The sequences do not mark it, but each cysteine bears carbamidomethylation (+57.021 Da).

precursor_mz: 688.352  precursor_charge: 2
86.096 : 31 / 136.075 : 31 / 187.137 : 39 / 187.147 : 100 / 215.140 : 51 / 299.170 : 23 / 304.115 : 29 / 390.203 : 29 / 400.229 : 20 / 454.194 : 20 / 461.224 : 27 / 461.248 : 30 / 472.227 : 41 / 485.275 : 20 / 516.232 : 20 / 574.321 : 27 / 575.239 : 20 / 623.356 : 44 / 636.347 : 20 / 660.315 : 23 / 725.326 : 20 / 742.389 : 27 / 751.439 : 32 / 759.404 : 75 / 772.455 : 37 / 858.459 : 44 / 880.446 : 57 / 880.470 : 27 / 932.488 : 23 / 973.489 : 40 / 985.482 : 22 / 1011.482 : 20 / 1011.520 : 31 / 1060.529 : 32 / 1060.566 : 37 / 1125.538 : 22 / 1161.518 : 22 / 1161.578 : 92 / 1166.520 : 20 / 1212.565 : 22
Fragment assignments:
- y3 +NEK, 390.20
- y5 +LA, 574.32
- y7 +AN, 759.40
- y8 +V, 858.46
- y9 +D, 973.49
- y10 +S, 1060.53
- y11 +T, 1161.58
- b2 +TL, 215.14
- b12-NH3, 1212.57
- a2, 187.15
- ANL internal, 299.17
- TSD internal, 304.12
- immonium L/I, 86.10
Peptide matches:
- TLTSDVANLANEK [0.99]
PTMs: none
Elemental formula: C57H98N16O23
Observed mass: 1374.689 Da
Order not shown by the fragments: T1-L2, A7-N8, L9-A10, N11-K13

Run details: Organism of origin: Homo sapiens. The proteins were cleaved with trypsin. MS instrument: TripleTOF 5600.